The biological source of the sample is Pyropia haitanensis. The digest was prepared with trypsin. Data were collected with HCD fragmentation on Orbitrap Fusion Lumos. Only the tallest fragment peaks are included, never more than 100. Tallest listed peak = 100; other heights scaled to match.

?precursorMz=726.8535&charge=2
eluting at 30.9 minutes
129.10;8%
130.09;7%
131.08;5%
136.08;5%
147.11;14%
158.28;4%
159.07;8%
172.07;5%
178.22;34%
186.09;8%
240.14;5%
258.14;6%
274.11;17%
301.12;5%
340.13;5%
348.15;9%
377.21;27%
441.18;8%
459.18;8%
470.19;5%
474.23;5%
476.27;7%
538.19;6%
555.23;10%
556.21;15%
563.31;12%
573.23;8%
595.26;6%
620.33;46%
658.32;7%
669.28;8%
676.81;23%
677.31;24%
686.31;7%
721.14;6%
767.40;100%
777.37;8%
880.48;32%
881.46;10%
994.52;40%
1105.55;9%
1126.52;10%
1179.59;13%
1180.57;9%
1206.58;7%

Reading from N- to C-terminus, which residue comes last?
It is lysine (K).

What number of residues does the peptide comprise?
The peptide is 14 residues long.

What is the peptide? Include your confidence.
  TGDGQNIFGSVTEK	99%

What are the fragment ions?
767.40 y7 | 620.33 y6 | 994.52 y9 | 880.48 y8 | 377.21 y3 | 274.11 b3 | 556.21 b6-NH3 | 147.11 y1 | 1179.59 y11 | 563.31 y5 | 1105.55 y10-NH3 | 159.07 b2 | 573.23 b6 | 669.28 b7-NH3 | 129.10 y1-H2O | 186.09 int. GQ | 459.18 b5 | 130.09 y1-NH3 | 476.27 y4 | 686.31 b7 | 258.14 y2-H2O | 131.08 a2

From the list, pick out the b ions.
b2, b3, b5, b6 and b7.

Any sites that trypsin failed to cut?
Missed sites: 0.

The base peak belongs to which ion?
mz=767.40; ion=y7; description=the last 7 residues (FGSVTEK), charge 1+

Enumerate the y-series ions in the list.
y1, y3, y4, y5, y6, y7, y8, y9 and y11.